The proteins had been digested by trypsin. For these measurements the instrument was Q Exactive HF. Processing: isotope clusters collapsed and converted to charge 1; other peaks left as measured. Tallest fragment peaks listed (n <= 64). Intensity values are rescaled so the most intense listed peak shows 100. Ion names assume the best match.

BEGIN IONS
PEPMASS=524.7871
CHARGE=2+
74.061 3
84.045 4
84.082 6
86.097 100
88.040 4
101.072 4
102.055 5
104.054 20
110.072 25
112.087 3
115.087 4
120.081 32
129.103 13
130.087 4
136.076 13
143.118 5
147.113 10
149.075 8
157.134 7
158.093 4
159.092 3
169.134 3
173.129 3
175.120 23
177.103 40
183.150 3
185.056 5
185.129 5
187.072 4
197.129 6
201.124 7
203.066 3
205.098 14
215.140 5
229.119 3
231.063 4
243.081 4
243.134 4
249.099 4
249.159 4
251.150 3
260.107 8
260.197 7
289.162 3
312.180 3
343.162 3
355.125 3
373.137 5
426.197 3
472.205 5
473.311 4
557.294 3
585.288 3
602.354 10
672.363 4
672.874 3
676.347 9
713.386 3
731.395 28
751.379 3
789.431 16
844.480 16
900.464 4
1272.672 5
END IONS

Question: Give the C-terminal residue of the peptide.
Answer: Lysine, symbol K.

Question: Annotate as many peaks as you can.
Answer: 147.113 (y1) | 260.197 (y2) | 473.311 (y4) | 602.354 (y5) | 731.395 (y6) | 844.480 (y7) | 205.098 (b2) | 129.103 (y1-H2O) | 130.087 (y1-NH3) | 713.386 (y6-H2O) | 177.103 (a2) | 215.140 (internal IE-CO) | 243.134 (internal IE) | 343.162 (internal ENV) | 355.125 (internal EEN-H2O) | 373.137 (internal EEN) | 472.205 (internal EENV) | 84.045 (E-H2O immonium) | 84.082 (K-NH3 immonium) | 86.097 (L/I immonium) | 102.055 (E immonium) | 120.081 (F immonium)

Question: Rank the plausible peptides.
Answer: GFIEENVLK (99%)

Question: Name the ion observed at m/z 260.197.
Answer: The ion y2 gives the peak at m/z 260.197; it corresponds to the last 2 residues (LK), charge 1+.

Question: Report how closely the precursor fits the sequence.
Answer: Against the calculated m/z of 524.7873, the error is -0.4 ppm.